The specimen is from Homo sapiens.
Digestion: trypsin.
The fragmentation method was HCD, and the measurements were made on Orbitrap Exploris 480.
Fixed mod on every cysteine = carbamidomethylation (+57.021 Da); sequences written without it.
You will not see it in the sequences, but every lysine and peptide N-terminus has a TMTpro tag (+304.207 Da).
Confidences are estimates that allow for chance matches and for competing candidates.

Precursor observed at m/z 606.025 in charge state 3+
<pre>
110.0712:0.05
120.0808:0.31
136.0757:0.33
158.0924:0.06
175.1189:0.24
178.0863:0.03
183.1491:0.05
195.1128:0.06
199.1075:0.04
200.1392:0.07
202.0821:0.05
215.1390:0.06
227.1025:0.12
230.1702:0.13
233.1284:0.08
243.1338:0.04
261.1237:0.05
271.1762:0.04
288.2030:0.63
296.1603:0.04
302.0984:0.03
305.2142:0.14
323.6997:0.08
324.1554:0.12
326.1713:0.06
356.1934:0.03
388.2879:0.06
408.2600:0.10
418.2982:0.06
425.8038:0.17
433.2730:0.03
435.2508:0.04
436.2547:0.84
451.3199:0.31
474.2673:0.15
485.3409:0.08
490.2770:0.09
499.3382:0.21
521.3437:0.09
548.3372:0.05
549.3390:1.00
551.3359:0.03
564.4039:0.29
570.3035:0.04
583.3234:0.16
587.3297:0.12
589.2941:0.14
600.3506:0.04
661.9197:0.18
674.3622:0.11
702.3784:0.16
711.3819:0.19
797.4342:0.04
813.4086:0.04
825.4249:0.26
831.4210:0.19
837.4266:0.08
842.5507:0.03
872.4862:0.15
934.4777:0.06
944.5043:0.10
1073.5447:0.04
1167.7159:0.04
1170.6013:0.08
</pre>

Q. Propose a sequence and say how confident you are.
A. MFQNISNIIK [0.99]

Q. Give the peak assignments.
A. 451.32 = y1 +K, 564.40 = y2 +I, 436.25 = b1 +M, 583.32 = b2 +F, 711.38 = b3 +Q, 825.42 = b4 +N, 408.26 = a1, 797.43 = a4, 600.35 = precursor-NH3^3, 356.19 = int. QNI, 120.08 = Imm-F, 305.21 = cleaved tag
Apparently also in the isolation window: MLPPEIELDADLR/3 at m/z 606.00, with 175.12 = y1, 288.20 = y2, 474.27 = y4, 549.34 = b2, 589.29 = y5, 702.38 = y6, 831.42 = y7, 872.49 = b5, 944.50 = y8, 1073.54 = y9, 1170.60 = y10